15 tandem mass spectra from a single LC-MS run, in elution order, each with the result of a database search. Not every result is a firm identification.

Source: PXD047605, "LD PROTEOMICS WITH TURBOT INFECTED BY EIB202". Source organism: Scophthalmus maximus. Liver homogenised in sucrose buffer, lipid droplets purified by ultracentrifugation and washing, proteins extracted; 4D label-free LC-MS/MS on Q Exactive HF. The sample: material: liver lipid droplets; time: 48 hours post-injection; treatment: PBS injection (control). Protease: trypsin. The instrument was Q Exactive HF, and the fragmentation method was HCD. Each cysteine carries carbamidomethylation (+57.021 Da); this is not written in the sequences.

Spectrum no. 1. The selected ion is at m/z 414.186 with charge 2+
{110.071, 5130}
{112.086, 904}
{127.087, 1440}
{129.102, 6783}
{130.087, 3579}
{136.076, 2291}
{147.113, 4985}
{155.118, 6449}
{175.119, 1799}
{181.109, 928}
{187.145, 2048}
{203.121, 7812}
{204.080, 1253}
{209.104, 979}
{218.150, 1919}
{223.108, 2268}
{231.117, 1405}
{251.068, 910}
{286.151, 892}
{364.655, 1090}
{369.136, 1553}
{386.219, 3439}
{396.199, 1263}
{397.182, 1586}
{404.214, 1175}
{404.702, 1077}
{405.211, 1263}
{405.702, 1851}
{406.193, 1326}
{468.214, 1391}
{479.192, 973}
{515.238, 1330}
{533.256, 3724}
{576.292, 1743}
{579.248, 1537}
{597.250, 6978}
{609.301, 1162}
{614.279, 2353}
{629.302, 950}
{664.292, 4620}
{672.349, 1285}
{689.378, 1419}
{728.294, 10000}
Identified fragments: 147.113: y1 +K | 468.214: y4 +M[Oxidation]SS | 597.250: y5 +E | 728.294: y6 +M | 364.655: y6^2 | 231.117: b2 +VM | 129.102: y1-18 | 130.087: y1-17 | 404.214: y4-64 | 533.256: y5-64 | 579.248: y5-18 | 203.121: a2
Peptide: VMEM[Oxidation]SSK (confidence 75%); alternatively anything else (confidence 25%)

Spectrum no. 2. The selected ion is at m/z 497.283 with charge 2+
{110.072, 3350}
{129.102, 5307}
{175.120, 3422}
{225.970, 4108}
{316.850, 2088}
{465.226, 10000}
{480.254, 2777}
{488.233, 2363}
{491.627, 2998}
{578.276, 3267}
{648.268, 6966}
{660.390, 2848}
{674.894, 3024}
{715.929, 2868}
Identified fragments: nothing assigned
Peptide: unidentified

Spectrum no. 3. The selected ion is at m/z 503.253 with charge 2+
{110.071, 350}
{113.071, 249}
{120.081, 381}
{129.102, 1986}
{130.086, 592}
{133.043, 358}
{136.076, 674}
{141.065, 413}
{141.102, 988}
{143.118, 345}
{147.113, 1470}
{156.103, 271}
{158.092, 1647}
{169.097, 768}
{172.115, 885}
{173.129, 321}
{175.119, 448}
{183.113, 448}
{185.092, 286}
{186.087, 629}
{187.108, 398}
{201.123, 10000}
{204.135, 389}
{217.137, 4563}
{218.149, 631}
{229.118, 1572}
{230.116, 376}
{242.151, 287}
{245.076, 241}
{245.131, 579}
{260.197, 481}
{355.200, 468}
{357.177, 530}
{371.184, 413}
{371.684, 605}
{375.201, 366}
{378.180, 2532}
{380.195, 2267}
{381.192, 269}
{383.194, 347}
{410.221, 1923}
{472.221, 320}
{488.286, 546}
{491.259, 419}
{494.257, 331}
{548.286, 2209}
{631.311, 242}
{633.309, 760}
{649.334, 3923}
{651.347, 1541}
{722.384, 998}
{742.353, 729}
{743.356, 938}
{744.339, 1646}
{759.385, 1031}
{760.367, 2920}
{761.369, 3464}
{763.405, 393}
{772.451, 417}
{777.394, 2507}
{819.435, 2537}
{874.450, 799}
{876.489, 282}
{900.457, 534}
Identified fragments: 147.113: y1 +K | 218.149: y2 +A | 378.180: y3 +C | 548.286: y5 +GI | 649.334: y6 +T | 777.394: y7 +Q | 229.118: b2 +DI | 357.177: b3 +Q | 129.102: y1-18 | 130.086: y1-17 | 759.385: y7-18 | 760.367: y7-17 | 380.195: y7-18^2 | 201.123: a2 | 230.116: internal QT | 242.151: internal IQ | 133.043: immonium C(cam)
Peptide: DIQTGICAK (confidence 98%)

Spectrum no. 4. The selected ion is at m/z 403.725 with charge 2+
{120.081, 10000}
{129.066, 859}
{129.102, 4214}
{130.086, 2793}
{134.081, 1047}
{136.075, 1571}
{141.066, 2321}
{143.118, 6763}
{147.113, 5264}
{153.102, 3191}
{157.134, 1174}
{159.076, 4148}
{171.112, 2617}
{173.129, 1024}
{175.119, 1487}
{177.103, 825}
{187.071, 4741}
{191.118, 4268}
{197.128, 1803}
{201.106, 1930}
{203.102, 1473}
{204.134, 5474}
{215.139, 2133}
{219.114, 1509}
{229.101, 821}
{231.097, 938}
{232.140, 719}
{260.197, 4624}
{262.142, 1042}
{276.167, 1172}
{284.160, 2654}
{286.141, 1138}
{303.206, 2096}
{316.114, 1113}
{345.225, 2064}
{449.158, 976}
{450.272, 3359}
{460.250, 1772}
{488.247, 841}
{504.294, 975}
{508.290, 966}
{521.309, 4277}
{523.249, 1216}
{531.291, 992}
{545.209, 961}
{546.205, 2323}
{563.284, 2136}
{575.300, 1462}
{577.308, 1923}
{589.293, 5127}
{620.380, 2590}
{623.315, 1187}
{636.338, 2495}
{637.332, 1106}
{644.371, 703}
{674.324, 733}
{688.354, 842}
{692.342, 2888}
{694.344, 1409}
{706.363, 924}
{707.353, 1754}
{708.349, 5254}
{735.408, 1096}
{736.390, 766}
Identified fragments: 147.113: y1 +K | 204.134: y2 +G | 303.206: y3 +V | 159.076: b2 +TG | 129.102: y1-18 | 130.086: y1-17 | 141.066: b2-18
Peptide: TGLTMVGK (confidence 40%); alternatively anything else (confidence 60%)

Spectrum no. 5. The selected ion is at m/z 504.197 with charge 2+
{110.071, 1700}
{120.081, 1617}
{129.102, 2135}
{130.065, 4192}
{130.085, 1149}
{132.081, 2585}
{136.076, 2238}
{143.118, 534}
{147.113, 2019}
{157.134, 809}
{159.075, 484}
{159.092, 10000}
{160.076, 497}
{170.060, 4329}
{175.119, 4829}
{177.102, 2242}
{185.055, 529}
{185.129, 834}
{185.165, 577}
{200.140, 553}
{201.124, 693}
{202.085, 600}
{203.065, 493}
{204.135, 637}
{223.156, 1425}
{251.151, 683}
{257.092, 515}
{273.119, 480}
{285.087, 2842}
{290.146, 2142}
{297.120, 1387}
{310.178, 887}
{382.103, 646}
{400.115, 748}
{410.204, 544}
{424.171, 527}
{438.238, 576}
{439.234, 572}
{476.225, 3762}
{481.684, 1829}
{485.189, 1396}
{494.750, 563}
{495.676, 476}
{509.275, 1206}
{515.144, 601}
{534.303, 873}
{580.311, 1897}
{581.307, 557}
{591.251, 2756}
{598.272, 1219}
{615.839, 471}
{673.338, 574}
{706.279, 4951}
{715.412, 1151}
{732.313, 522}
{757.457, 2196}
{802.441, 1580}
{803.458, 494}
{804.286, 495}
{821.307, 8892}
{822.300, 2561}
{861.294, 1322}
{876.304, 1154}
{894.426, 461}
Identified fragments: 175.119: y1 +R | 290.146: y2 +D | 476.225: y3 +W | 591.251: y4 +D | 706.279: y5 +D | 821.307: y6 +D | 273.119: y2-17 | 804.286: y6-17 | 159.092: immonium W
Peptide: WDDDWDR (confidence 98%)

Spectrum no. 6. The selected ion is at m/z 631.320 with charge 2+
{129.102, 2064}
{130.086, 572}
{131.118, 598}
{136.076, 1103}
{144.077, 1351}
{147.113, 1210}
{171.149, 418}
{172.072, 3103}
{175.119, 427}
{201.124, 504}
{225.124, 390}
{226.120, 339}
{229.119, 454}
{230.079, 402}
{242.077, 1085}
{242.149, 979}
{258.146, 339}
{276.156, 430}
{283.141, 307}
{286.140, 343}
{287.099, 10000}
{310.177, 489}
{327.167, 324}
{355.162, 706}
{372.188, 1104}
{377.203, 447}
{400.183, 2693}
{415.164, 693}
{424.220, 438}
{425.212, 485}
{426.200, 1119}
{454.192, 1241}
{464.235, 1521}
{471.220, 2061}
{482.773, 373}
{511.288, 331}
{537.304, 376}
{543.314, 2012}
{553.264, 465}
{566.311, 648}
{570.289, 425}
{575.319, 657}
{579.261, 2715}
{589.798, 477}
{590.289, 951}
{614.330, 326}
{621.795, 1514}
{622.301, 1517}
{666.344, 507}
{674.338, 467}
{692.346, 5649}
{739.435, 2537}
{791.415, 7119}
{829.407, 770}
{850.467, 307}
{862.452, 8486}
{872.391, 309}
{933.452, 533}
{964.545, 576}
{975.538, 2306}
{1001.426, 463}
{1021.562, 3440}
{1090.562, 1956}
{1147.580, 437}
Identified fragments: nothing assigned
Peptide: not identified

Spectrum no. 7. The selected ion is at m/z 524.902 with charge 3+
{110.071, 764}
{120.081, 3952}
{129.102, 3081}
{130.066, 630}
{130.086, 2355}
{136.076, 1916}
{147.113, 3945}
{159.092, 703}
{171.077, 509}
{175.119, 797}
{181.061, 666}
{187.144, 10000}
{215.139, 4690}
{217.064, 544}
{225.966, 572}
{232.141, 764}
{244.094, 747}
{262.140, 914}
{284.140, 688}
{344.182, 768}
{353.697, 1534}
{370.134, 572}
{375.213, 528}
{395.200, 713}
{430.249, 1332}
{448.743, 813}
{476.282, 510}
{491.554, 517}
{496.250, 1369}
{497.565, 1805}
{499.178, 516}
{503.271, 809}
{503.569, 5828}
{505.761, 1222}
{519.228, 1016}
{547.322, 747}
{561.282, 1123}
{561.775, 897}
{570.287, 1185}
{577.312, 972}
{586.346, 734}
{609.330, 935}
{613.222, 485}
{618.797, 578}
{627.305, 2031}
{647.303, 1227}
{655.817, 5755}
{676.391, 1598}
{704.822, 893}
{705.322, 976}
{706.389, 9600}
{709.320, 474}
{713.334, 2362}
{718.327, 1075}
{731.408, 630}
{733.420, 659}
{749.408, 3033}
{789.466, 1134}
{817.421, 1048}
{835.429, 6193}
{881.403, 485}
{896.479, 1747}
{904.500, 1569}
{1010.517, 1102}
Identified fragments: nothing assigned
Peptide: unidentified

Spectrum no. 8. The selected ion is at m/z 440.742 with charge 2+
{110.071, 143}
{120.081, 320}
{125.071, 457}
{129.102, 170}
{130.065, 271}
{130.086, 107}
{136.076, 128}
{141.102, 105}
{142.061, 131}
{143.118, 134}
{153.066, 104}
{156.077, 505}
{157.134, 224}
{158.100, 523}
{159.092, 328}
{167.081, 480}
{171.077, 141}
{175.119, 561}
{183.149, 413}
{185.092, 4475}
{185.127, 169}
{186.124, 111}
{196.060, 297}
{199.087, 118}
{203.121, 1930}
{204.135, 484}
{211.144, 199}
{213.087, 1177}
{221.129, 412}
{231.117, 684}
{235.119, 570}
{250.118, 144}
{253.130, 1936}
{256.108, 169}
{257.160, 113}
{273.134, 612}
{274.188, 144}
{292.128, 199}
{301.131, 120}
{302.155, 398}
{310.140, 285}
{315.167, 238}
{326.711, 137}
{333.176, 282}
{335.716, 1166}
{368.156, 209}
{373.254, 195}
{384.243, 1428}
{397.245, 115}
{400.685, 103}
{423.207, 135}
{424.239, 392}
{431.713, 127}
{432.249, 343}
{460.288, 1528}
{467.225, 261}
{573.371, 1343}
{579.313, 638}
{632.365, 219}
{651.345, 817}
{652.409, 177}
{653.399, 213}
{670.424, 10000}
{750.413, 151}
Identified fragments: nothing assigned
Peptide: no confident match

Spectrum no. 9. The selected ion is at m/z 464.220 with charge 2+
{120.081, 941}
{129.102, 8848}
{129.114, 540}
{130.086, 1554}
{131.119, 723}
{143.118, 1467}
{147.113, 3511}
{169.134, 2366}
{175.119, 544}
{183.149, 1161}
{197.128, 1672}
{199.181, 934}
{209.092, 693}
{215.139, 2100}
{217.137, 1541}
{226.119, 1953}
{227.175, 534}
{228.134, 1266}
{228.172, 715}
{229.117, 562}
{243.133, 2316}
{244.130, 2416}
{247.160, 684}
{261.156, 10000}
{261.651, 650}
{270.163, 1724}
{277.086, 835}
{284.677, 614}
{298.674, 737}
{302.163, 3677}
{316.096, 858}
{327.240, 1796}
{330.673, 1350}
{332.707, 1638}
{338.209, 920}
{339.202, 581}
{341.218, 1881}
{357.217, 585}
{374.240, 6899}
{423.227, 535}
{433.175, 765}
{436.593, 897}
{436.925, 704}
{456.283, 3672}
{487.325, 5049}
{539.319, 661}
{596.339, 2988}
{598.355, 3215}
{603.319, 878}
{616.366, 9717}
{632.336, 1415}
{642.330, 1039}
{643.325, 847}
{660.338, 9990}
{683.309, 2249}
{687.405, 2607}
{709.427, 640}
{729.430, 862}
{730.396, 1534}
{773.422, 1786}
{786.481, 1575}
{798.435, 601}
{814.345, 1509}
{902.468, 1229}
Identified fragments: 147.113: y1 +K | 423.227: y3 +FE | 683.309: y5 +ME | 814.345: y6 +M | 129.102: y1-18 | 130.086: y1-17 | 217.137: a2 | 120.081: immonium F
Peptide: IMMEFEK (confidence 65%); alternatively anything else (confidence 35%)
Likely interfering peptide: KVVEM[Oxidation]GLEILNK [z=3] - 228.172: b2 | 261.156: y2 | 327.240: b3 | 374.240: y3 | 456.283: b4 | 487.325: y4 | 603.319: b5 | 616.366: y5 | 660.338: b6 | 773.422: b7 | 902.468: b8

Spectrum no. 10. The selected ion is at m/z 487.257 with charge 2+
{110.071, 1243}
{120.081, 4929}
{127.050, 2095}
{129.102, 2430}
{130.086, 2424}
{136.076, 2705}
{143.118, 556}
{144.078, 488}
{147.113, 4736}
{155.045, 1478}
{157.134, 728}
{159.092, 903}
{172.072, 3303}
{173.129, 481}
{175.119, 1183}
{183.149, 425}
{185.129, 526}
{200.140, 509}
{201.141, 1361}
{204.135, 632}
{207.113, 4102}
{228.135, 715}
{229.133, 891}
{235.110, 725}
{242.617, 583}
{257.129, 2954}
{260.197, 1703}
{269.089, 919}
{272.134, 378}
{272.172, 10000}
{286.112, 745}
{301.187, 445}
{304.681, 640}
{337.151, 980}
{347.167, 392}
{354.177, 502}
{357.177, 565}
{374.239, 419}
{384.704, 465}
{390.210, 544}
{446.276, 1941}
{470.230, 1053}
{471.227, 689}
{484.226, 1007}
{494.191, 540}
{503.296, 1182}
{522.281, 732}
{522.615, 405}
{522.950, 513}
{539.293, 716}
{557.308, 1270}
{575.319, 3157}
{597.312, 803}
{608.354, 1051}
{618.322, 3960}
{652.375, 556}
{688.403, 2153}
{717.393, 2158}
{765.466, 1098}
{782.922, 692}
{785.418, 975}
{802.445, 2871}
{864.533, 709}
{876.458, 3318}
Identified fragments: 147.113: y1 +K | 260.197: y2 +L | 446.276: y3 +W | 575.319: y4 +E | 688.403: y5 +L | 802.445: y6 +N | 172.072: b2 +GN | 286.112: b3 +N | 129.102: y1-18 | 130.086: y1-17 | 557.308: y4-18 | 785.418: y6-17 | 155.045: b2-17 | 269.089: b3-17 | 144.078: a2 | 357.177: internal NLE | 159.092: immonium W
Peptide: GNNLEWLK (confidence 98%)

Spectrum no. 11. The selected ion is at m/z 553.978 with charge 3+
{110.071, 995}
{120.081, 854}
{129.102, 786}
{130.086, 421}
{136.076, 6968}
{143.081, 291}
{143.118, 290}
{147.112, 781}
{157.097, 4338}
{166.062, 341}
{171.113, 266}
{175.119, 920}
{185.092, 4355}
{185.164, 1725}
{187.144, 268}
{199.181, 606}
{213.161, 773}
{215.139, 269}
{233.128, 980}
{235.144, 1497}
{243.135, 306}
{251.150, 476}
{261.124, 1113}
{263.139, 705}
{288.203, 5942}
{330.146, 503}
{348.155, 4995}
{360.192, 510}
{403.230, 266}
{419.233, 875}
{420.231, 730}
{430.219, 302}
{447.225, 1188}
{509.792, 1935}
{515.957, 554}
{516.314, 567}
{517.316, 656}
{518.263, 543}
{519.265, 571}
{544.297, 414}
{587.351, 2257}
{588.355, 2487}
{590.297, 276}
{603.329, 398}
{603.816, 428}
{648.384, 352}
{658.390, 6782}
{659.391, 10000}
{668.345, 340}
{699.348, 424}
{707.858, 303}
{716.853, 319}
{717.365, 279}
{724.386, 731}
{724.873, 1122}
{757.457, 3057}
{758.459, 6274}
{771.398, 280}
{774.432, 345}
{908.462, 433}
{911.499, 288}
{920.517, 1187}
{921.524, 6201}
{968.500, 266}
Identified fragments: nothing assigned
Peptide: unknown
Several fragments fit a peptide of similar m/z: SPYVAALDLR [z=2] - 175.119: y1 | 185.092: b2 | 288.203: y2 | 348.155: b3 | 403.230: y3 | 447.225: b4 | 516.314: y4 | 518.263: b5 | 587.351: y5 | 658.390: y6 | 757.457: y7 | 920.517: y8

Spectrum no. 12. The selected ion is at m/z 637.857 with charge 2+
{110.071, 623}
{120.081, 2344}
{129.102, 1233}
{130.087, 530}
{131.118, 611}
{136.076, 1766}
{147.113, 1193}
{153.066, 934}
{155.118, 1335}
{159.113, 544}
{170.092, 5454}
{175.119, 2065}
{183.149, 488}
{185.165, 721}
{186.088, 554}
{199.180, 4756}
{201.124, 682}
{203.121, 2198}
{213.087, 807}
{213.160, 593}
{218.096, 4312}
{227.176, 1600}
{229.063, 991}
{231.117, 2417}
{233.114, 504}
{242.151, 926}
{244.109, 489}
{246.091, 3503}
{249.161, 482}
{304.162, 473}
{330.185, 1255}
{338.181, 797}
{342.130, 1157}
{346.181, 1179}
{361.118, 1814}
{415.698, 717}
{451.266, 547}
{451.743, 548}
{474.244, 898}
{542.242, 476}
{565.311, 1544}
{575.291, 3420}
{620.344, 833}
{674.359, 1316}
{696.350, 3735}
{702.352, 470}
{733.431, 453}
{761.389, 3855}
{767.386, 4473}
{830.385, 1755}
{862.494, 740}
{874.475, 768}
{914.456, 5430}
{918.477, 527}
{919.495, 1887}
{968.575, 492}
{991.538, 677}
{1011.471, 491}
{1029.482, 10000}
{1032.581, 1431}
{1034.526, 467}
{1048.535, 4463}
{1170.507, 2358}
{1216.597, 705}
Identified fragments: 147.113: y1 +K | 620.344: y5 | 733.431: y6 +L | 919.495: y8 +GE | 1048.535: y9 +E | 227.176: b2 +LI | 129.102: y1-18 | 130.087: y1-17 | 199.180: a2
Peptide: LIEGELMQLTK (confidence 90%)
Likely interfering peptide: NMDFAMNLYR [z=2] - 175.119: y1 | 246.091: b2 | 338.181: y2 | 361.118: b3 | 451.266: y3 | 565.311: y4 | 696.350: y5 | 767.386: y6 | 914.456: y7 | 1029.482: y8

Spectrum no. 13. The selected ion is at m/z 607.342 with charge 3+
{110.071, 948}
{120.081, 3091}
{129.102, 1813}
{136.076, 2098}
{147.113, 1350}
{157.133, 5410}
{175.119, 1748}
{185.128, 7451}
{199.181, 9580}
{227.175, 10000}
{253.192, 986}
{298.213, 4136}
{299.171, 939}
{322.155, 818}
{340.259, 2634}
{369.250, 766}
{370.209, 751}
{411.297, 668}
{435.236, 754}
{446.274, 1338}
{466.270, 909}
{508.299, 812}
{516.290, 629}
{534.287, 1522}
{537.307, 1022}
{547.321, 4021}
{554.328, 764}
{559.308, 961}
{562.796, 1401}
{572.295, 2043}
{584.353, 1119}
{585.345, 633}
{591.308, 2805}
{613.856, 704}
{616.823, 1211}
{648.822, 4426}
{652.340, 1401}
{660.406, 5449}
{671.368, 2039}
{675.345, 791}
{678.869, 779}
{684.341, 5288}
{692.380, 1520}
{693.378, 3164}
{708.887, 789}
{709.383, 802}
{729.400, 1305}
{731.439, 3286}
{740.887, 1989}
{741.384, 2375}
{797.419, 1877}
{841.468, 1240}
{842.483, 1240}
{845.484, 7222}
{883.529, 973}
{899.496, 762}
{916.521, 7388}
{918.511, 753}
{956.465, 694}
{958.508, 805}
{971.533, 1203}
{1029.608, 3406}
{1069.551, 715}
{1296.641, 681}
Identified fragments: nothing assigned
Peptide: unidentified
Several fragments fit a peptide of similar m/z: ALLANALTSALR [z=2] - 175.119: y1 | 185.128: b2 | 298.213: b3 | 369.250: b4 | 446.274: y4 | 547.321: y5 | 554.328: b6 | 660.406: y6 | 731.439: y7 | 845.484: y8 | 916.521: y9 | 1029.608: y10

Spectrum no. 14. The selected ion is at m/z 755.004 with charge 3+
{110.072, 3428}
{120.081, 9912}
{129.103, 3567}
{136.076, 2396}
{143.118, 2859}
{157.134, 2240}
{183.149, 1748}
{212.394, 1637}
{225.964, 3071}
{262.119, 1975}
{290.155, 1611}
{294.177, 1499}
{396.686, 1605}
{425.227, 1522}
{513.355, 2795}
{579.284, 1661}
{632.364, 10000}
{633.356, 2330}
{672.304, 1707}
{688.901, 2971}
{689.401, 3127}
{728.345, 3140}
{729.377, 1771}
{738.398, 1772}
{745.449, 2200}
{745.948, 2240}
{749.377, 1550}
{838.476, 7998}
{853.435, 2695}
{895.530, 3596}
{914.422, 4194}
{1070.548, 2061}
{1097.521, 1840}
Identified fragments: nothing assigned
Peptide: unknown

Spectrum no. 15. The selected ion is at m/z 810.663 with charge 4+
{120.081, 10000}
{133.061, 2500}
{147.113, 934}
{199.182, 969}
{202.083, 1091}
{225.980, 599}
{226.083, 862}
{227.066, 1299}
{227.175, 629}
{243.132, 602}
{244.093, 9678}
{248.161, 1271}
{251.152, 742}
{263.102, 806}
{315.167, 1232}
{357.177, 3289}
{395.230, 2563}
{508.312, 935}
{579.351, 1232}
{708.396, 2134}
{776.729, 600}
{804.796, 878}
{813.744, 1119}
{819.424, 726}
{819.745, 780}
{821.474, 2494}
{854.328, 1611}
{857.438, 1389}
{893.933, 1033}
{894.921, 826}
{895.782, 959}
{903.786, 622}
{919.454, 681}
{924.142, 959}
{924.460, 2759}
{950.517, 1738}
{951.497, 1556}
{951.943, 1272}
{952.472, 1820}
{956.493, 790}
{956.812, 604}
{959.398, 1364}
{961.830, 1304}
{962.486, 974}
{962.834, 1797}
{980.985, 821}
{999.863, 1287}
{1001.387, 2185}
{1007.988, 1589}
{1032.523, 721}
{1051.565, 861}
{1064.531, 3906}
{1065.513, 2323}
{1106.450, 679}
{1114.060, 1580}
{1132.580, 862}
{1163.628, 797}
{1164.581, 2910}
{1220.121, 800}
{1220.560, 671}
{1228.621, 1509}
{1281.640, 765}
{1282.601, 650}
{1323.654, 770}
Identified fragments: 893.933: y15^2 | 1007.988: y17^2 +ID | 1064.531: y18^2 +L | 1114.060: y19^2 +V | 1164.581: y20^2 +T | 776.729: y20^3 | 1228.621: y21^2 +Q | 819.424: y21^3 | 924.142: y24^3 +SNL | 961.830: y25^3 +L | 244.093: b2 +DQ | 357.177: b3 +I | 1220.121: y21-17^2 | 226.083: b2-18 | 227.066: b2-17 | 1281.640: b23-17^2 | 199.182: internal IL-28 | 202.083: internal SN | 227.175: internal IL | 315.167: internal LSN | 120.081: immonium F
Peptide: DQILSNLQTVLIDVCSHRPANM[Oxidation]GPFIER (confidence 90%)